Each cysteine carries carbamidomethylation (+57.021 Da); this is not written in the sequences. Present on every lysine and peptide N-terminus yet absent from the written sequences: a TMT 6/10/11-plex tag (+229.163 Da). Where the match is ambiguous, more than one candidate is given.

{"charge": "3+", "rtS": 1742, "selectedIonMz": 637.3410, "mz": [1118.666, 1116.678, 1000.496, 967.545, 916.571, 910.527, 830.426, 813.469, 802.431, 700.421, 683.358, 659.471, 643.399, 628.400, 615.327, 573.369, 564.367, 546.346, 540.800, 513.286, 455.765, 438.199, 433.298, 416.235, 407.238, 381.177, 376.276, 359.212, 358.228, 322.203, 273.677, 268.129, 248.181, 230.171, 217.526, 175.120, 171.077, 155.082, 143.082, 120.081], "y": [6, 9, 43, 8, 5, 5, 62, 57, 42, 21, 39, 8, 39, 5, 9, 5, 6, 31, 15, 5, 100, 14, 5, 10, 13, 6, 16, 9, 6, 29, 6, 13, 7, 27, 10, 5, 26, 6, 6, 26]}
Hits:
1. EGPP[Oxidation]GFP[Oxidation]GPP[Oxidation]GPP[Oxidation]GK	0.70
2. none of these	0.30
Labelled peaks: 120.081 imm F; 143.082 internal P[Oxidation]G-CO; 155.082 internal GP; 171.077 internal P[Oxidation]G; 230.171 whole tag; 268.129 internal GPP[Oxidation]; 273.677 y3 2+; 322.203 y4 2+; 359.212 b1; 376.276 y1; 381.177 internal P[Oxidation]GPP[Oxidation]; 407.238 y6 2+; 416.235 b2; 433.298 y2; 438.199 internal P[Oxidation]GPP[Oxidation]G; 455.765 y7 2+; 513.286 b3; 540.800 y9 2+; 546.346 y3; 643.399 y4; 683.358 b5; 700.421 y5; 802.431 a6; 813.469 y6; 830.426 b6; 910.527 y7; 967.545 y8; 1000.496 b8

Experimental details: Sampled organism(s): Rattus norvegicus. Experimental condition: material: adenohypophysis; multiplexed conditions: negative control and GnRH (gonadorelin) treated. Proteins were proteolysed with trypsin. Spectra were acquired by HCD fragmentation; the instrument was Q Exactive HF.